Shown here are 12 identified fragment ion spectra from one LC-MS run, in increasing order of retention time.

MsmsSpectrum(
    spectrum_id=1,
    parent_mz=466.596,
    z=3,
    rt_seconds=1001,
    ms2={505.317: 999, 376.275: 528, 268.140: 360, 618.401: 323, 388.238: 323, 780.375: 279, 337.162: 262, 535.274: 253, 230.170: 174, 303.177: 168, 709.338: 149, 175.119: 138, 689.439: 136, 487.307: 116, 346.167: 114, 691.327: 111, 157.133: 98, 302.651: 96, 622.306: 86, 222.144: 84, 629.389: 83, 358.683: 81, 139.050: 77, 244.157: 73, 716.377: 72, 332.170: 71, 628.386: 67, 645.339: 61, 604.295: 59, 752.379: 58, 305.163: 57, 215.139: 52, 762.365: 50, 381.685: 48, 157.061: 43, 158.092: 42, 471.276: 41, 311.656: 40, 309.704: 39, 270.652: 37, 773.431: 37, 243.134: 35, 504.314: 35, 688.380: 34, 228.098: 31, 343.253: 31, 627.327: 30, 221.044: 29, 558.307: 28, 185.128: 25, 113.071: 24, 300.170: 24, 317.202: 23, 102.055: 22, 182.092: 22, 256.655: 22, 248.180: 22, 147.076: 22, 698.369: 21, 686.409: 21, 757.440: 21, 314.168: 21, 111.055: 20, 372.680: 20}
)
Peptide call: (tmt)-SAM(ox)SSAIEK(tmt)
Assignment confidence: high, 99%
Fragment ions:
* 376.28 = y1
* 505.32 = y2
* 618.40 = y3
* 309.70 = y3²⁺
* 689.44 = y4
* 317.20 = b1
* 388.24 = b2
* 535.27 = b3
* 622.31 = b4
* 709.34 = b5
* 780.38 = b6
* 487.31 = y2-H2O
* 244.16 = y2-H2O²⁺
* 471.28 = b3-CH4SO
* 558.31 = b4-CH4SO
* 604.30 = b4-H2O
* 645.34 = b5-CH4SO
* 691.33 = b5-H2O
* 716.38 = b6-CH4SO
* 762.37 = b6-H2O
* 752.38 = a6
* 157.13 = AI-CO internal
* 185.13 = AI internal
* 215.14 = IE-CO internal
* 243.13 = IE internal
* 314.17 = AIE internal
* 102.06 = immonium E
* 230.17 = intact tag

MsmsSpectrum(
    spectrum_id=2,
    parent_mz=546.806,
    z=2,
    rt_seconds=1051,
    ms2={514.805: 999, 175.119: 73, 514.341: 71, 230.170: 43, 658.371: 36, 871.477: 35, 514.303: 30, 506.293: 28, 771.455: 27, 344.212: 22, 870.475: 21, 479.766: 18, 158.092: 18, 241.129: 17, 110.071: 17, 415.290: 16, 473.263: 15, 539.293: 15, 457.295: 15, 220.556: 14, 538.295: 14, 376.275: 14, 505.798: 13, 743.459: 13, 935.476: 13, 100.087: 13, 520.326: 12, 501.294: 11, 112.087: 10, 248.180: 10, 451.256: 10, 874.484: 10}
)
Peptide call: (tmt)-NISNLM(ox)R
Assignment confidence: fairly high, 90%
Fragment ions:
* 175.12 = y1
* 344.21 = b1
* 457.30 = b2
* 658.37 = b4
* 771.46 = b5
* 158.09 = y1-NH3
* 743.46 = a5
* 514.81 = p-CH4SO²⁺
* 538.30 = p-NH3²⁺
* 112.09 = immonium R-NH3
* 230.17 = intact tag

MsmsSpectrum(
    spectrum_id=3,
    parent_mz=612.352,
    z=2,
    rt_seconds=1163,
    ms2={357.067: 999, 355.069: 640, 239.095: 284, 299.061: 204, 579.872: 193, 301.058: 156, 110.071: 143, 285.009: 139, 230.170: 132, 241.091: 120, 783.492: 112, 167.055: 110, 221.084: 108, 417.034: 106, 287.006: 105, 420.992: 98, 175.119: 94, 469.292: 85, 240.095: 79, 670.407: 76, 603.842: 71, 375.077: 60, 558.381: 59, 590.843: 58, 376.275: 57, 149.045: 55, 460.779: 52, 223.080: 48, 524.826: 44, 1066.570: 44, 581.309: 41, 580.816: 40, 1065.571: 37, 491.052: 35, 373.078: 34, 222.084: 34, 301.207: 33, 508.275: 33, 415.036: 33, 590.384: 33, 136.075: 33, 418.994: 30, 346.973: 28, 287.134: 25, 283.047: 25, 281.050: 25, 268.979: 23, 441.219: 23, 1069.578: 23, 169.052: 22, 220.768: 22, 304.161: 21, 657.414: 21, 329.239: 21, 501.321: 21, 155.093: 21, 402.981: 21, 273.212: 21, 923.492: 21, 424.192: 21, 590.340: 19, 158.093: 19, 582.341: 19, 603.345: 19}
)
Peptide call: (tmt)-ATVVGYTQR
Assignment confidence: fairly high, 90%
Fragment ions:
* 175.12 = y1
* 923.49 = y8
* 301.21 = b1
* 501.32 = b3
* 657.41 = b5
* 158.09 = y1-NH3
* 273.21 = a1
* 603.35 = p-H2O²⁺
* 603.84 = p-NH3²⁺
* 136.08 = immonium Y
* 230.17 = intact tag

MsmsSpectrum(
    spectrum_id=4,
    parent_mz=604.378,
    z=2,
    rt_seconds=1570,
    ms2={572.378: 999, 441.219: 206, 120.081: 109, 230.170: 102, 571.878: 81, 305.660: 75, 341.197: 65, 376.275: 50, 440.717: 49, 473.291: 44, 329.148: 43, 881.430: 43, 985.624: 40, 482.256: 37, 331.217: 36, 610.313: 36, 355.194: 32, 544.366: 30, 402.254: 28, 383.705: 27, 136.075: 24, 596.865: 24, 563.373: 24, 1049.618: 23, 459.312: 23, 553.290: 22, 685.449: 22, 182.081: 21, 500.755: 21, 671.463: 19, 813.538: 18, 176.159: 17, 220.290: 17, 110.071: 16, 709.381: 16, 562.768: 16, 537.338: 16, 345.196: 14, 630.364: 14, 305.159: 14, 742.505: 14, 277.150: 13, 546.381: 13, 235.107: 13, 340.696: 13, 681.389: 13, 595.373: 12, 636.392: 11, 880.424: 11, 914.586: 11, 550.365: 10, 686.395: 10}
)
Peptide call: (tmt)-TAAVLM(ox)K(tmt)
Assignment confidence: fairly high, 90%
Fragment ions:
* 376.28 = y1
* 636.39 = y3
* 331.22 = b1
* 402.25 = b2
* 473.29 = b3
* 685.45 = b5
* 459.31 = y2-CH4SO
* 671.46 = y4-CH4SO
* 742.51 = y5-CH4SO
* 813.54 = y6-CH4SO
* 572.38 = p-CH4SO²⁺
* 595.37 = p-H2O²⁺
* 230.17 = intact tag

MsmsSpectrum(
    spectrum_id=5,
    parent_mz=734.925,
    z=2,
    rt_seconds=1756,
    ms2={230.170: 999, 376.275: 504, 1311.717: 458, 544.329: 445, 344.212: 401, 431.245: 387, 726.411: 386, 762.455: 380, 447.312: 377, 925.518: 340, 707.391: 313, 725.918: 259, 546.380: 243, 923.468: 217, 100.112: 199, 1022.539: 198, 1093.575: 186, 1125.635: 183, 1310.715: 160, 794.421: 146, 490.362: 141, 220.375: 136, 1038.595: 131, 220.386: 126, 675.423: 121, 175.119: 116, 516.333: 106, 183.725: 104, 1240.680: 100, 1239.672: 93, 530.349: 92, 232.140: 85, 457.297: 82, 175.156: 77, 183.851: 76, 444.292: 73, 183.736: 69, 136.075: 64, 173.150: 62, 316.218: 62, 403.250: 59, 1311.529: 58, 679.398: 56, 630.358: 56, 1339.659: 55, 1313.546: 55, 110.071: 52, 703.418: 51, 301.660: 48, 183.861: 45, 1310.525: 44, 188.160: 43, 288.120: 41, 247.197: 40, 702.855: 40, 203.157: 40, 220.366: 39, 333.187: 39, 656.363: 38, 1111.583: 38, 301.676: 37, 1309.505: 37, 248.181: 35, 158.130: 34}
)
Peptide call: (tmt)-NSLYSEVAK(tmt)
Assignment confidence: high, 99%
Fragment ions:
* 376.28 = y1
* 447.31 = y2
* 546.38 = y3
* 675.42 = y4
* 762.46 = y5
* 925.52 = y6
* 1038.60 = y7
* 1125.64 = y8
* 344.21 = b1
* 431.25 = b2
* 544.33 = b3
* 707.39 = b4
* 794.42 = b5
* 923.47 = b6
* 1022.54 = b7
* 1093.58 = b8
* 316.22 = a1
* 403.25 = a2
* 516.33 = a3
* 679.40 = a4
* 725.92 = p-H2O²⁺
* 726.41 = p-NH3²⁺
* 136.08 = immonium Y
* 230.17 = intact tag

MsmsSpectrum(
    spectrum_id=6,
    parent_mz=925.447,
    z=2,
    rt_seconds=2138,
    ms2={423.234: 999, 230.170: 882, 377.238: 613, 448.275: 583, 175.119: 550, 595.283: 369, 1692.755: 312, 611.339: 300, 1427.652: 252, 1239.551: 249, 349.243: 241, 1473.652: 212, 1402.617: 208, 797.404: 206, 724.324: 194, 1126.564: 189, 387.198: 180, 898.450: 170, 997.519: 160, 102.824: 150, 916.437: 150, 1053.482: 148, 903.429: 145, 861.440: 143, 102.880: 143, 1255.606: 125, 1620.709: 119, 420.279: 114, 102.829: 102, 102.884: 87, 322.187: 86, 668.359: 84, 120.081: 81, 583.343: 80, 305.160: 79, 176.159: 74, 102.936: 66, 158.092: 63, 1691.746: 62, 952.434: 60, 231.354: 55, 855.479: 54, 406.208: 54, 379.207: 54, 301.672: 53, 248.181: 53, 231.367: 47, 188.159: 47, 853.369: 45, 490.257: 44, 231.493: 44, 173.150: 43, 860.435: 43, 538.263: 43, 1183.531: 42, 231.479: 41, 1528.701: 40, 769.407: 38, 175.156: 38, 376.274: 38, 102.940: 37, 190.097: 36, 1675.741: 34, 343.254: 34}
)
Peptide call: (tmt)-FAYGETVEEGDTFR
Assignment confidence: high, 99%
Fragment ions:
* 175.12 = y1
* 322.19 = y2
* 423.23 = y3
* 538.26 = y4
* 595.28 = y5
* 724.32 = y6
* 853.37 = y7
* 952.43 = y8
* 1053.48 = y9
* 1239.55 = y11
* 1402.62 = y12
* 1473.65 = y13
* 377.24 = b1
* 448.28 = b2
* 611.34 = b3
* 668.36 = b4
* 797.40 = b5
* 898.45 = b6
* 997.52 = b7
* 1126.56 = b8
* 1255.61 = b9
* 1427.65 = b11
* 1528.70 = b12
* 158.09 = y1-NH3
* 305.16 = y2-NH3
* 406.21 = y3-NH3
* 349.24 = a1
* 420.28 = a2
* 583.34 = a3
* 769.41 = a5
* 916.44 = p-H2O²⁺
* 120.08 = immonium F
* 230.17 = intact tag

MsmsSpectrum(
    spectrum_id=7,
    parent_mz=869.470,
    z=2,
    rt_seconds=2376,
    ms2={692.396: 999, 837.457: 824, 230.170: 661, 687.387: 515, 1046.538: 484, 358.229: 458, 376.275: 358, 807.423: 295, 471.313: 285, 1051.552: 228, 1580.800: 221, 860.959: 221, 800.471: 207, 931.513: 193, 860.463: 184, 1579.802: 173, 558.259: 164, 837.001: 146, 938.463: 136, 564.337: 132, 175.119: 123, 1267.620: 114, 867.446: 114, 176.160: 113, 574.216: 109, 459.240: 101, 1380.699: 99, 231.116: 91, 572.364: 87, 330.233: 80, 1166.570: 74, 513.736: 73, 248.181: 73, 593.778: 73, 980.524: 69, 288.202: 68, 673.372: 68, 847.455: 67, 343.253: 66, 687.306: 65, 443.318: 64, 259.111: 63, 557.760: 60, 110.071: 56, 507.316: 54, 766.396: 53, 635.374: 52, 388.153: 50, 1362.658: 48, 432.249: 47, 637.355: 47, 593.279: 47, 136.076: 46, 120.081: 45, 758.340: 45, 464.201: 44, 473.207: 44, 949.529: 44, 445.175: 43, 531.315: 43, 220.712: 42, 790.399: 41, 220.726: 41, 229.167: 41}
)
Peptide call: (tmt)-QITDLMDGAGMK(tmt)
Assignment confidence: high, 99%
Fragment ions:
* 376.28 = y1
* 507.32 = y2
* 564.34 = y3
* 635.37 = y4
* 692.40 = y5
* 807.42 = y6
* 938.46 = y7
* 1051.55 = y8
* 1166.57 = y9
* 1267.62 = y10
* 1380.70 = y11
* 358.23 = b1
* 471.31 = b2
* 572.36 = b3
* 687.39 = b4
* 800.47 = b5
* 931.51 = b6
* 1046.54 = b7
* 1362.66 = b11
* 790.40 = y6-NH3
* 330.23 = a1
* 443.32 = a2
* 860.46 = p-H2O²⁺
* 860.96 = p-NH3²⁺
* 230.17 = intact tag

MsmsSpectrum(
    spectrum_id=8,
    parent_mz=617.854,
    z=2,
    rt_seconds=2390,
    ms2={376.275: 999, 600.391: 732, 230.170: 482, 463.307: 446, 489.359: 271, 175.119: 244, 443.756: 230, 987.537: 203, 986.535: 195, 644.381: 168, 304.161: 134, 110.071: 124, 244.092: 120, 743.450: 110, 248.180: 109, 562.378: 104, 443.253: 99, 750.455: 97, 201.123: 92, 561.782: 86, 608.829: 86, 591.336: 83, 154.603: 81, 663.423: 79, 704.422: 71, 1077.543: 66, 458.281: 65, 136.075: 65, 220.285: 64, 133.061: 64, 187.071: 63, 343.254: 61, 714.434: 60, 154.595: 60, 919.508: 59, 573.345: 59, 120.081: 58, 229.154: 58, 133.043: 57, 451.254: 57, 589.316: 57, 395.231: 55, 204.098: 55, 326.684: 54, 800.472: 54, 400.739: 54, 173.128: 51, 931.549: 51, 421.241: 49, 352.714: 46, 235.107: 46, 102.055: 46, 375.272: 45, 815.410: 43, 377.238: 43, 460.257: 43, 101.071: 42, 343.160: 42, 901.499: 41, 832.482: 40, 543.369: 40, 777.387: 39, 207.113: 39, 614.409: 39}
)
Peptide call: (tmt)-FLQLAEER
Assignment confidence: fairly high, 90%
Fragment ions:
* 175.12 = y1
* 304.16 = y2
* 377.24 = b1
* 931.55 = b6
* 714.43 = b4-NH3
* 101.07 = immonium Q
* 102.06 = immonium E
* 120.08 = immonium F
* 230.17 = intact tag
Apparently also in the isolation window: (tmt)-LTEAVGADISTVSK(tmt), 3+, precursor 617.03. Ions: y1 376.28, y2 463.31, y3 562.38, b3 573.35, b4 644.38, y4 663.42, b5 743.45, y5 750.46, b6 800.47, b8 986.54

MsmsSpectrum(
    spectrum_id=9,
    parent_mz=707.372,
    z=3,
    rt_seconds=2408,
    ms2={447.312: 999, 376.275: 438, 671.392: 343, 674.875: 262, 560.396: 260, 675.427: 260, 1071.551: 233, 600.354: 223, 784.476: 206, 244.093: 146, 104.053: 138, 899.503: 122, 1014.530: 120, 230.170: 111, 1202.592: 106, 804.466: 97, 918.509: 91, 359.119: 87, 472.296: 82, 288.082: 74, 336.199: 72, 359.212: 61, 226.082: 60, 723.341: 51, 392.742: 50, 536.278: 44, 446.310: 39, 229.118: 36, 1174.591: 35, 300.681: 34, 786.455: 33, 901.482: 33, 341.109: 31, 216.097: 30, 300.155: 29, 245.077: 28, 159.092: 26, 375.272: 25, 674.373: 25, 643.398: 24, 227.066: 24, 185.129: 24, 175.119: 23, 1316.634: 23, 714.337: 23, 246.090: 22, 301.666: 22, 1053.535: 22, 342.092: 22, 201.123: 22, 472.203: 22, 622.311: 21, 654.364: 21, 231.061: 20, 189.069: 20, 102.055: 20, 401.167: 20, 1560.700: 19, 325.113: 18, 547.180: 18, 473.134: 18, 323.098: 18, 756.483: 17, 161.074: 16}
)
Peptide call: (tmt)-ELQALDDGMNEDIAK(tmt)
Assignment confidence: high, 99%
Fragment ions:
* 376.28 = y1
* 447.31 = y2
* 560.40 = y3
* 675.43 = y4
* 804.47 = y5
* 918.51 = y6
* 359.21 = b1
* 472.30 = b2
* 600.35 = b3
* 671.39 = b4
* 784.48 = b5
* 899.50 = b6
* 1014.53 = b7
* 1071.55 = b8
* 1202.59 = b9
* 1316.63 = b10
* 1560.70 = b12
* 786.46 = y5-H2O
* 901.48 = y6-NH3
* 654.36 = b4-NH3
* 1053.54 = b8-H2O
* 643.40 = a4
* 756.48 = a5
* 1174.59 = a9
* 161.07 = GM-CO internal
* 185.13 = AL internal
* 189.07 = GM internal
* 201.12 = LD-CO internal
* 216.10 = NE-CO internal
* 226.08 = NE-H2O internal
* 227.07 = ED-H2O internal
* 229.12 = LD internal
* 231.06 = DD internal
* 244.09 = NE internal
* 245.08 = ED internal
* 246.09 = MN internal
* 288.08 = DDG internal
* 300.16 = ALD internal
* 341.11 = NED-H2O internal
* 359.12 = NED internal
* 401.17 = LDDG internal
* 472.20 = NEDI internal
* 102.06 = immonium E
* 104.05 = immonium M
* 230.17 = intact tag

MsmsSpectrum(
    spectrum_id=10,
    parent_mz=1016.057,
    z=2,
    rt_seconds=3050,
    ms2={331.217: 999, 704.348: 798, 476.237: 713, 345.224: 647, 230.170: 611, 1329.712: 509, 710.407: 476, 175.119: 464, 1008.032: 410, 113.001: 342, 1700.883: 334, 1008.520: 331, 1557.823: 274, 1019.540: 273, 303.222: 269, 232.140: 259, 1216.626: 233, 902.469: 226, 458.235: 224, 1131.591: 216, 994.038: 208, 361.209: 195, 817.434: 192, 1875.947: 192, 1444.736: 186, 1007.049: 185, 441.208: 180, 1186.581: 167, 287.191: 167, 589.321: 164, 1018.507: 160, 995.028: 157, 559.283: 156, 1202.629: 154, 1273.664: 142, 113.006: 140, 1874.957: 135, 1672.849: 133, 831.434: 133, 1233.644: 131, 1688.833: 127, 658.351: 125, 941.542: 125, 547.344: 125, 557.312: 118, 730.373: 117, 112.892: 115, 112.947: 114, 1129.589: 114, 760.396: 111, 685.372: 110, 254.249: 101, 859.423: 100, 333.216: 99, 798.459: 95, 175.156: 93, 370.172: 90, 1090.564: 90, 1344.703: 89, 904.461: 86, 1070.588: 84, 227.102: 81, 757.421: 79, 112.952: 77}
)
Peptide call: (tmt)-TPEQLYEALVVTPEGR
Assignment confidence: high, 99%
Fragment ions:
* 175.12 = y1
* 232.14 = y2
* 458.24 = y4
* 559.28 = y5
* 658.35 = y6
* 757.42 = y7
* 941.54 = y9
* 1070.59 = y10
* 1233.64 = y11
* 1700.88 = y15
* 331.22 = b1
* 557.31 = b3
* 685.37 = b4
* 798.46 = b5
* 1090.56 = b7
* 441.21 = y4-NH3
* 1216.63 = y11-NH3
* 1329.71 = y12-NH3
* 303.22 = a1
* 1007.05 = p-H2O²⁺
* 230.17 = intact tag

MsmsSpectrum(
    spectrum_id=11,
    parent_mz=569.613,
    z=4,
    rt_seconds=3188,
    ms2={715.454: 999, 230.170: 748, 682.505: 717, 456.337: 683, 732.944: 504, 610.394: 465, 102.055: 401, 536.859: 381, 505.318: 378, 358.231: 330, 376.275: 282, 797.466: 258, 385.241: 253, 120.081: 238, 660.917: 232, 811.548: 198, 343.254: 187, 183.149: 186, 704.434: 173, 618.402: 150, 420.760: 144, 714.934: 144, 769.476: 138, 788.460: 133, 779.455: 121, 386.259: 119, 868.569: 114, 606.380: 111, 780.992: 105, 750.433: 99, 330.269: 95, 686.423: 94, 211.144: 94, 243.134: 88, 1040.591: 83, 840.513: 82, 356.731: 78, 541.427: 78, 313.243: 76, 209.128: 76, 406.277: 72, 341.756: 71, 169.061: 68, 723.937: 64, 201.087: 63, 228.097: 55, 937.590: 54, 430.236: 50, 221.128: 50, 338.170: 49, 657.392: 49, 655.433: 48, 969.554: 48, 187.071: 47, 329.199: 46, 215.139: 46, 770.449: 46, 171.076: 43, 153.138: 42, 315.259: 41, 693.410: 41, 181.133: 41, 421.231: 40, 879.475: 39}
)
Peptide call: (tmt)-LLLIEGSTFK(tmt)PLEK(tmt)
Assignment confidence: high, 99%
Fragment ions:
* 376.28 = y1
* 505.32 = y2
* 618.40 = y3
* 715.45 = y4
* 358.23 = y4²⁺
* 536.86 = y5²⁺
* 610.39 = y6²⁺
* 660.92 = y7²⁺
* 704.43 = y8²⁺
* 732.94 = y9²⁺
* 797.47 = y10²⁺
* 343.25 = b1
* 456.34 = b2
* 682.51 = b4
* 811.55 = b5
* 868.57 = b6
* 780.99 = b10²⁺
* 723.94 = y9-H2O²⁺
* 788.46 = y10-H2O²⁺
* 937.59 = b7-H2O
* 315.26 = a1
* 541.43 = a3
* 169.06 = EG-H2O internal
* 183.15 = PL-CO internal
* 187.07 = EG internal
* 211.14 = PL internal
* 215.14 = IE-CO internal
* 243.13 = IE internal
* 606.38 = TFK(tmt) internal
* 693.41 = STFK(tmt) internal
* 102.06 = immonium E
* 120.08 = immonium F
* 230.17 = intact tag

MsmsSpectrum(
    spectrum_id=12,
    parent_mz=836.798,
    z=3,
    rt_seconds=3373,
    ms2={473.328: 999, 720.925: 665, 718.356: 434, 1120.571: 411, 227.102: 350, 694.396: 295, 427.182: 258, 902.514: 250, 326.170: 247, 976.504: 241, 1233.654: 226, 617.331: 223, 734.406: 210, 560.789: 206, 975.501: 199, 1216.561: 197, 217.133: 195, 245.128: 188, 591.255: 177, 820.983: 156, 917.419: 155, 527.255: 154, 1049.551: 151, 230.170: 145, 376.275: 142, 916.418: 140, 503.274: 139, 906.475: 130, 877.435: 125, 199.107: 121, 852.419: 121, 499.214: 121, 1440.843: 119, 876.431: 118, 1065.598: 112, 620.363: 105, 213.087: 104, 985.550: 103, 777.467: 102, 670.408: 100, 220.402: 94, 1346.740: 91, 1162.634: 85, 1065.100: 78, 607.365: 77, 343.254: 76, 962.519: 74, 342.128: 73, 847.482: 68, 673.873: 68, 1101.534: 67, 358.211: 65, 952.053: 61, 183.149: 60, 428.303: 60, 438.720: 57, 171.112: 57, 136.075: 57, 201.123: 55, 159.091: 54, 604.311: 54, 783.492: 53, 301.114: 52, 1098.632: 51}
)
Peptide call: (tmt)-LYTSPDVDLIISDINM(ox)PK(tmt)
Assignment confidence: high, 99%
Fragment ions:
* 376.28 = y1
* 473.33 = y2
* 620.36 = y3
* 734.41 = y4
* 847.48 = y5
* 962.52 = y6
* 1049.55 = y7
* 1162.63 = y8
* 343.25 = b1
* 607.37 = b3
* 694.40 = b4
* 906.48 = b6
* 1120.57 = b8
* 1233.65 = b9
* 1346.74 = b10
* 670.41 = y4-CH4SO
* 783.49 = y5-CH4SO
* 985.55 = y7-CH4SO
* 1098.63 = y8-CH4SO
* 427.18 = PDVD internal
* 136.08 = immonium Y
* 230.17 = intact tag
Apparently also in the isolation window: (tmt)-EGSTNPTGQDPEVYSLPEMIDILRPK(tmt), 4+, precursor 836.94. Ions: b4 604.31, b5 718.36, b9 1101.53, b10 1216.56, y10 1440.84

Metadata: The sample comes from Oceanidesulfovibrio marinus. Sample details: run type: fraction series; strain: CS1; material: cells. The protease used was trypsin. Instrument: Q Exactive Plus; fragmentation: HCD.